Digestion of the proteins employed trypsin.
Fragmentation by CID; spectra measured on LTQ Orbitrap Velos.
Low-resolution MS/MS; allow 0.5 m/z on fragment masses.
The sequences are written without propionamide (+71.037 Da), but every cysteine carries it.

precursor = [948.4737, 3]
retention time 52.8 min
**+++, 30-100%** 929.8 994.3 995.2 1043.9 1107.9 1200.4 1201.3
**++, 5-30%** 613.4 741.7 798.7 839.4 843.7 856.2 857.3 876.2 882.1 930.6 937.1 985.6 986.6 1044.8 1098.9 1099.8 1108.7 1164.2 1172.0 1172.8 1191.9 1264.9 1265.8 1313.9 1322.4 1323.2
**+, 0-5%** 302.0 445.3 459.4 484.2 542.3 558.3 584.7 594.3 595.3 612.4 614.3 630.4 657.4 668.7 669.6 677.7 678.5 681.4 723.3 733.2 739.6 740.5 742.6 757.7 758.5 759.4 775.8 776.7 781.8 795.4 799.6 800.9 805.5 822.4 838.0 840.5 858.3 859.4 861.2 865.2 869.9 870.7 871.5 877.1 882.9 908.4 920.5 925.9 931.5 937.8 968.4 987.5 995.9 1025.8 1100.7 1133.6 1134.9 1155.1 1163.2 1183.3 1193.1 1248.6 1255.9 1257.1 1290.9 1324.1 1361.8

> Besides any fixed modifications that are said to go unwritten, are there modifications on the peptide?
No, none.

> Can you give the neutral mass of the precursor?
It is 2842.399 Da, since (m/z − 1.00728) × 3 gives that value.

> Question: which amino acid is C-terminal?
Residue: lysine (K).

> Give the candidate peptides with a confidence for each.
SLDEGQQVEFDIEQGPKGEQAVNVVK
Probability correct: 99%
Close rivals: n/a

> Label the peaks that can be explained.
y15(2+)	798.7
y16(2+)	856.2
y17(2+)	929.8
y18(2+)	994.3
y20(2+)	1107.9
y21(2+)	1172.0
y22(2+)	1200.4
y23(2+)	1264.9
y24(2+)	1322.4
y24(3+)	882.1
b6	630.4
b7	758.5
b12	1361.8
b8-18	839.4
y19(2+) or b19(2+)	1043.9
b7 iso1	759.4
b8-18 iso1	840.5

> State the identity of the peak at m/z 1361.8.
The identity of the m/z 1361.8 peak is b12: the first 12 residues (SLDEGQQVEFDI), charge 1+.